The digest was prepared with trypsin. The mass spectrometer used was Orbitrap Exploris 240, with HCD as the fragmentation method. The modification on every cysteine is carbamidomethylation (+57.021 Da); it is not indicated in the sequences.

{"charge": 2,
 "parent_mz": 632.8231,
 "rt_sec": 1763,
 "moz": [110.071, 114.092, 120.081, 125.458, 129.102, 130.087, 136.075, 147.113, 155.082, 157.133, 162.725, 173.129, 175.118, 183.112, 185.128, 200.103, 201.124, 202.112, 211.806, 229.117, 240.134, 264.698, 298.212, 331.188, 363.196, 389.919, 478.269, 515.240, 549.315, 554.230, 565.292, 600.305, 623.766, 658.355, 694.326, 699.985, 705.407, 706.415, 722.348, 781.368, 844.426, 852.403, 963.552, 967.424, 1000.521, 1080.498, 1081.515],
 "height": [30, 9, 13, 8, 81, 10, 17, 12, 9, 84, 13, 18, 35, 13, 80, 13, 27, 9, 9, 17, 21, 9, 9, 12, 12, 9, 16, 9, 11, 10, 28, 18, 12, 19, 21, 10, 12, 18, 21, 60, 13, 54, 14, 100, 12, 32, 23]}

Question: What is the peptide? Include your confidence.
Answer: ALLDASETTSTR
Assignment confidence: 0.99
Other contenders: none

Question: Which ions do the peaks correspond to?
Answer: 157.133 is a2; 175.118 is y1; 185.128 is b2; 201.124 is LD-CO internal; 229.117 is LD internal; 298.212 is b3; 363.196 is y3; 565.292 is y5; 694.326 is y6; 781.368 is y7; 852.403 is y8; 967.424 is y9